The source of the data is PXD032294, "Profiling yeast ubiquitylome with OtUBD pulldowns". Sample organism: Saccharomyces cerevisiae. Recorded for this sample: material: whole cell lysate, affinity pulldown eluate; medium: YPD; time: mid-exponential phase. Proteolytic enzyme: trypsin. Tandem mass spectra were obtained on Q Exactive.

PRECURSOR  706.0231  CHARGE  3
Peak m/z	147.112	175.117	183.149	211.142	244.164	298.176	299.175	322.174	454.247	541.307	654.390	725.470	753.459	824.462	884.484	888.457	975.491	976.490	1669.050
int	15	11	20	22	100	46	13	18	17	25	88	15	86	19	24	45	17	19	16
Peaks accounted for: 147.112 y1+ +K | 244.164 y2+ +P | 541.307 b5+ | 654.390 b6+ +I | 753.459 b7+ +V | 183.149 int IP-CO | 211.142 int IP
Suggested sequence: RLDGVIVMSGDM[Oxidation]EPWGIPK
Match confidence: 0.80
Runners-up: RLDGVIVM[Oxidation]SGDMEPWGIPK [0.05]
Localization is not certain.
Protein's organism: Saccharomyces cerevisiae
Observed mass: 2115.047 Da